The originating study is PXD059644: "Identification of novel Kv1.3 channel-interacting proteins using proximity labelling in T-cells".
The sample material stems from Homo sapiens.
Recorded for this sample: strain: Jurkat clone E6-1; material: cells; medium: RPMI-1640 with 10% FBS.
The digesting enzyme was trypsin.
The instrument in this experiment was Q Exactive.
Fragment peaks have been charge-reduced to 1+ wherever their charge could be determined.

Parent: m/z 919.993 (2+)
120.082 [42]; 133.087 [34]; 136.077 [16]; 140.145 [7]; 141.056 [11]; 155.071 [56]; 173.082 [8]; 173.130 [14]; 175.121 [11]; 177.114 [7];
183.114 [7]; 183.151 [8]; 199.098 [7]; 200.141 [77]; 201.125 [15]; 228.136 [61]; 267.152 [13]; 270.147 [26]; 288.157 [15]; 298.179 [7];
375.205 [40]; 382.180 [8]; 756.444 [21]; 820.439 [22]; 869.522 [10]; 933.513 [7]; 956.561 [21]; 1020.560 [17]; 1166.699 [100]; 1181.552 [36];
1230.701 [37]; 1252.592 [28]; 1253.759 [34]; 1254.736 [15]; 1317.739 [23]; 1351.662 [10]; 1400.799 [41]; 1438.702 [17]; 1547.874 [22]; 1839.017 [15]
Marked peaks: 175.121 y1 +R, 820.439 y8, 933.513 y9 +L, 1020.560 y10 +S, 1230.701 y12 +PL, 1317.739 y13 +S, 228.136 b2 +NI, 375.205 b3 +F, 756.444 y8-CH4SO, 869.522 y9-CH4SO, 956.561 y10-CH4SO, 1166.699 y12-CH4SO, 1400.799 y14-CH4SO, 1547.874 y15-CH4SO, 200.141 a2, 270.147 int SLS-H2O, 288.157 int SLS, 298.179 int SPL, 382.180 int FFS, 120.082 imm(F)
Best candidate: NIFFSPLSLSAALGM[Oxidation]VR (confident, 99%)
PTMs: oxidation on M15; Explained intensity: 63%; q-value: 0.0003; Species: Homo sapiens; Observed mass: 1837.971 Da; Stretches of unproven order: N1-I2, P6-L7, S10-V16